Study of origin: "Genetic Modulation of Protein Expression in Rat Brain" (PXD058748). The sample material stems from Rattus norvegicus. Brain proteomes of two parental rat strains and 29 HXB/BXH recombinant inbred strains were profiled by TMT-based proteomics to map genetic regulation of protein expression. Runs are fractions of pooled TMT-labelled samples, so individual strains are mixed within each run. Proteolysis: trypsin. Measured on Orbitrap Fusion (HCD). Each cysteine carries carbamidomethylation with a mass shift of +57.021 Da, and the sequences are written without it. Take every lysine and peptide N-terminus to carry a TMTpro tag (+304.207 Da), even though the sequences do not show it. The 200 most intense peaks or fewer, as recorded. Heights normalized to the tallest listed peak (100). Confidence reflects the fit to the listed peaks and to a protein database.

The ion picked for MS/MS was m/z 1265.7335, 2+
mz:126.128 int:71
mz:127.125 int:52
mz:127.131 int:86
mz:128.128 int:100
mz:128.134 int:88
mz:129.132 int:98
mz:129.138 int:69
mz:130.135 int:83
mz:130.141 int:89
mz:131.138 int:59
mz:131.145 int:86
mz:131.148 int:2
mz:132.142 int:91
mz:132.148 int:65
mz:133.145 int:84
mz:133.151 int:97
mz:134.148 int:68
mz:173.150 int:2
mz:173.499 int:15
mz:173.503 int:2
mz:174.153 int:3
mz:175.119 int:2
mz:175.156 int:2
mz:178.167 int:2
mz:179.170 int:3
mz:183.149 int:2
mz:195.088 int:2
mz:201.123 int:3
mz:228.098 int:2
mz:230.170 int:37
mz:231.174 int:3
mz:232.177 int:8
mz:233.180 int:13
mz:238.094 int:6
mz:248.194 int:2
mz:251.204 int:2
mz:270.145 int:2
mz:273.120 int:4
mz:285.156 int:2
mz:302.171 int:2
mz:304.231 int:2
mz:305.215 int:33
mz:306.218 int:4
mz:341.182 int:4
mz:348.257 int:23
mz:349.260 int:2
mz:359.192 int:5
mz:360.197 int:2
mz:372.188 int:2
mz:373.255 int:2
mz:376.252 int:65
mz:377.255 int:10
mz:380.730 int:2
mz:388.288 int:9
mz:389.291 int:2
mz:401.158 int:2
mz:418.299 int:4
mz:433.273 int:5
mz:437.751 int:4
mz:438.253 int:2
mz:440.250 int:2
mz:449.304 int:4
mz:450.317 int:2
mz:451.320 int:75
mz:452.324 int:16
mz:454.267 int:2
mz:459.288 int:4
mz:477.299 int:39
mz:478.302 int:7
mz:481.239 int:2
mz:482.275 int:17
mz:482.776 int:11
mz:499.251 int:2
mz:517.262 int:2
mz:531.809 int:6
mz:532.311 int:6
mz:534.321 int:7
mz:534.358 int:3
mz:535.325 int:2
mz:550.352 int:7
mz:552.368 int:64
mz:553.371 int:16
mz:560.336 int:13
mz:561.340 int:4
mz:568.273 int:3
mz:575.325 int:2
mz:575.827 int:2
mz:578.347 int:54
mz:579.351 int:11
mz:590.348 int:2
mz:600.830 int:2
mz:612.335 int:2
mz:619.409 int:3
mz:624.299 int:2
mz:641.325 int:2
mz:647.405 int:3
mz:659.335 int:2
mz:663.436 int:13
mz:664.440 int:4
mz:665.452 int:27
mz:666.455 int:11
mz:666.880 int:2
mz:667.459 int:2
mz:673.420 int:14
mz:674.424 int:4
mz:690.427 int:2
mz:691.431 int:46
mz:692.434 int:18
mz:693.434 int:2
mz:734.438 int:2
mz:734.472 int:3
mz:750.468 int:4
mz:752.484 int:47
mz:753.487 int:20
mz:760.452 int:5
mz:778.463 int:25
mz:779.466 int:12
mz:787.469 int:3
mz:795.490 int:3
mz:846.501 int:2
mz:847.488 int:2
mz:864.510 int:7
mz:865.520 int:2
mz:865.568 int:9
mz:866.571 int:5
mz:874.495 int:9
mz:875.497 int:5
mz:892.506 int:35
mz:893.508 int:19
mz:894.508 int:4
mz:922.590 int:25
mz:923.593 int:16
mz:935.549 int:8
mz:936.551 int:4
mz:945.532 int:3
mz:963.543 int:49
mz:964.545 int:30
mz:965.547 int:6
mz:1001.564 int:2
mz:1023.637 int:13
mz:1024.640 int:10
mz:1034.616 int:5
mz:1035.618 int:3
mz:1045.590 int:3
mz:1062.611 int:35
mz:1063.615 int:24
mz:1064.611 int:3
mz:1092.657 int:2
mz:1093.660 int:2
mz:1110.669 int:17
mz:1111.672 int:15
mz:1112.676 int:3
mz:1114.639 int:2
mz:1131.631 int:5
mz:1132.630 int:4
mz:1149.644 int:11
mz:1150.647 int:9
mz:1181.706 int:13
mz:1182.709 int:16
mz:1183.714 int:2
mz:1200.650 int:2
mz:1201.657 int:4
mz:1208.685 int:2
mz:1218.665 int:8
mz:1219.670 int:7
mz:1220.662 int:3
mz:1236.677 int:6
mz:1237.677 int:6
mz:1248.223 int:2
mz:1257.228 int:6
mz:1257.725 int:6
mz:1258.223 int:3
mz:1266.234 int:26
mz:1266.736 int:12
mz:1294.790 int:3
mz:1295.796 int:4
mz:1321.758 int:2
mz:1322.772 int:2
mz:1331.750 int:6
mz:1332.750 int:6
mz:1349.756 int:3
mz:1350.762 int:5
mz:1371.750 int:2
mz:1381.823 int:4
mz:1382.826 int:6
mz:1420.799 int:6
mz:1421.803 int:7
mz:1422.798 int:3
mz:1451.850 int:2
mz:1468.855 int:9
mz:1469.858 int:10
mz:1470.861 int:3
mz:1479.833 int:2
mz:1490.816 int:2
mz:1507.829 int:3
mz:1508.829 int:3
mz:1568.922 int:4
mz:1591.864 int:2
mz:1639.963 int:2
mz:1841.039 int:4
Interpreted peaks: 451.320 y1, 552.368 y2, 665.452 y3, 752.484 y4, 865.568 y5, 922.590 y6, 1023.637 y7, 1110.669 y8, 1181.706 y9, 1294.790 y10, 1381.823 y11, 1468.855 y12, 376.252 b1, 477.299 b2, 578.347 b3, 691.431 b4, 778.463 b5, 892.506 b6, 963.543 b7, 1062.611 b8, 1149.644 b9, 1236.677 b10, 1349.756 b11, 1420.799 b12, 1507.829 b13, 534.358 y2-H2O, 734.472 y4-H2O, 1092.657 y8-H2O, 459.288 b2-H2O, 560.336 b3-H2O, 673.420 b4-H2O, 760.452 b5-H2O, 874.495 b6-H2O, 945.532 b7-H2O, 1045.590 b8-NH3, 1131.631 b9-H2O, 1218.665 b10-H2O, 1331.750 b11-H2O, 348.257 a1, 449.304 a2, 550.352 a3, 663.436 a4, 750.468 a5, 864.510 a6, 935.549 a7, 1034.616 a8, 1208.685 a10, 1321.758 a11, 1479.833 a13, 1257.228 precursor-NH3++, 201.123 LS internal, 273.120 SNA internal, 285.156 NAV internal, 302.171 TLS internal, 359.192 SSLA internal, 372.188 SNAV internal, 305.215 cleaved tag, 126.128 reporter, 127.125 reporter, 127.131 reporter, 128.128 reporter, 128.134 reporter, 129.132 reporter, 129.138 reporter, 130.135 reporter, 130.141 reporter, 131.138 reporter, 131.145 reporter, 131.148 reporter, 132.142 reporter, 132.148 reporter, 133.145 reporter, 133.151 reporter, 134.148 reporter, 306.218 cleaved tag M+1, 349.260 a1 M+1, 360.197 SSLA internal M+1, 377.255 b1 M+1, 452.324 y1 M+1, 478.302 b2 M+1, 553.371 y2 M+1, 561.340 b3-H2O M+1, 579.351 b3 M+1, 664.440 a4 M+1, 666.455 y3 M+1, 667.459 y3 M+2, 674.424 b4-H2O M+1, 692.434 b4 M+1, 693.434 b4 M+2, 753.487 y4 M+1, 779.466 b5 M+1, 865.520 a6 M+1, 866.571 y5 M+1, 875.497 b6-H2O M+1, 893.508 b6 M+1, 894.508 b6 M+2, 923.593 y6 M+1, 936.551 a7 M+1, 964.545 b7 M+1, 965.547 b7 M+2, 1024.640 y7 M+1, 1035.618 a8 M+1, 1063.615 b8 M+1, 1064.611 b8 M+2, 1093.660 y8-H2O M+1, 1111.672 y8 M+1, 1112.676 y8 M+2, 1132.630 b9-H2O M+1, 1150.647 b9 M+1, 1182.709 y9 M+1, 1183.714 y9 M+2, 1219.670 b10-H2O M+1, 1237.677 b10 M+1, 1257.725 precursor-NH3++ M+1, 1258.223 precursor-NH3++ M+2, 1295.796 y10 M+1, 1322.772 a11 M+1, 1332.750 b11-H2O M+1, 1382.826 y11 M+1, 1421.803 b12 M+1, 1422.798 b12 M+2, 1469.858 y12 M+1, 1470.861 y12 M+2, 1508.829 b13 M+1
Candidate: ATTLSNAVSSLASTGLSLTK
Probability correct: 99%
Close rivals: nothing close
Chemical formula: C97[13C]14H194N24[15N]4O37
Error: +0.5 ppm
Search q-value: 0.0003
Species: Rattus norvegicus
Neutral mass: 2529.452 Da
Order not shown by the fragments: none